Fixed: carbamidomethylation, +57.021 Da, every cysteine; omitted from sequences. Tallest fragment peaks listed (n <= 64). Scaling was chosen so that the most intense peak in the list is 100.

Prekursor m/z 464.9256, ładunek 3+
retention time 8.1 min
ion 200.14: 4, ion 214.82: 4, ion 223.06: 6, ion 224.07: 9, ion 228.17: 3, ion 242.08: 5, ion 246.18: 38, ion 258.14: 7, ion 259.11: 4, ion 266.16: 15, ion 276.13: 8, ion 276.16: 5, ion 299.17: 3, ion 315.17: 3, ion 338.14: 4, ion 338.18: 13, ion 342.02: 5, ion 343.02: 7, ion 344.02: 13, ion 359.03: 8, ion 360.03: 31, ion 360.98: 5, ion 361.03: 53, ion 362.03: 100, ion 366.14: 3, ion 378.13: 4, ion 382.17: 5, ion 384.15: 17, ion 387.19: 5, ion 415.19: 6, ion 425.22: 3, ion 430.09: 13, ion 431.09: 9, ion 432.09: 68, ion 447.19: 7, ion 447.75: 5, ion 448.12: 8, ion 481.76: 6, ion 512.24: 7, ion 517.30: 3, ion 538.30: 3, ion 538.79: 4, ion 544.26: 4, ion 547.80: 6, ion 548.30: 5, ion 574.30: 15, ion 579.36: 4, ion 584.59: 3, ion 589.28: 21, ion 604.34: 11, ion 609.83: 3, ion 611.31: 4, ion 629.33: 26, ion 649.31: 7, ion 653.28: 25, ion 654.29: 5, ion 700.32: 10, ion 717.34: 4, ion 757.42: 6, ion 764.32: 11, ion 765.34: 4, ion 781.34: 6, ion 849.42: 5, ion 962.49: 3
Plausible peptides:
1) ANIK[Lactyl]HKPGGGDVK	0.75
Precursor neutral mass: 1391.755 Da
Marked peaks: y2 246.18 | y7 629.33 | y7(2+) 315.17 | y8 757.42 | y9(2+) 447.75 | y10(2+) 547.80 | y11(2+) 604.34 | b3 299.17 | b11(2+) 574.30 | y2-18 228.17 | y10-18(2+) 538.79

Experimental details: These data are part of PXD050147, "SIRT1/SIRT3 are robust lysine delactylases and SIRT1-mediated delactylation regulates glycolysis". Sample organism: Homo sapiens. Conditions of this sample: strain: HepG2; material: cells; health: hepatoblastoma; genotype: SIRT1 knockout; extract: lysine lactylation peptide enrichment (pan anti-Kla). Proteolysis: trypsin. Instrument: Q Exactive HF (fragmentation by HCD).